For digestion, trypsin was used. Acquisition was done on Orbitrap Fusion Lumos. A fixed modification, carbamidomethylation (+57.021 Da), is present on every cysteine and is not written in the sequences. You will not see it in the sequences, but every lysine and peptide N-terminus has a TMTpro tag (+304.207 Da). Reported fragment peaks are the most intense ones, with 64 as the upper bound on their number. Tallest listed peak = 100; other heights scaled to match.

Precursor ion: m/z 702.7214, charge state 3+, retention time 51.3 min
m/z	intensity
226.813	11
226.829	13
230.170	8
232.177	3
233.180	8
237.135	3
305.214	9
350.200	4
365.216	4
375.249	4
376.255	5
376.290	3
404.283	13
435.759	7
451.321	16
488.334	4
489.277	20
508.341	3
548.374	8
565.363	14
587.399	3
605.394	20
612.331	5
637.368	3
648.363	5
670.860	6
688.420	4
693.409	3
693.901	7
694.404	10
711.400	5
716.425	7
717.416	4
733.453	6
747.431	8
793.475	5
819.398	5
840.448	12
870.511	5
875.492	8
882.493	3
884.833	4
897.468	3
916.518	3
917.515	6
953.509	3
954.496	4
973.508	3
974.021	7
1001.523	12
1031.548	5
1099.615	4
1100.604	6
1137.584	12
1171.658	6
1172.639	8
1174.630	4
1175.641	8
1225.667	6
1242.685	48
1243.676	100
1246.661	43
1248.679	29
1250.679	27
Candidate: AGQSVQFDVHQGPK [very high, 99%]
Calculated mass: 2105.1515 Da
Error: -4.3 ppm
Explained intensity: 18%
Bond coverage: 10 of 13
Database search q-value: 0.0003
Measured neutral mass: 2105.142 Da
Order not fixed by the main ion series: G2-S4, F7-D8
Marked peaks:
305.214: intact tag
376.255: b1+
435.759: y5++
451.321: y1+
548.374: y2+
605.394: y3+
648.363: b4+
716.425: y4-NH3+
733.453: y4+
747.431: b5+
870.511: y5+
875.492: b6+
1137.584: b8+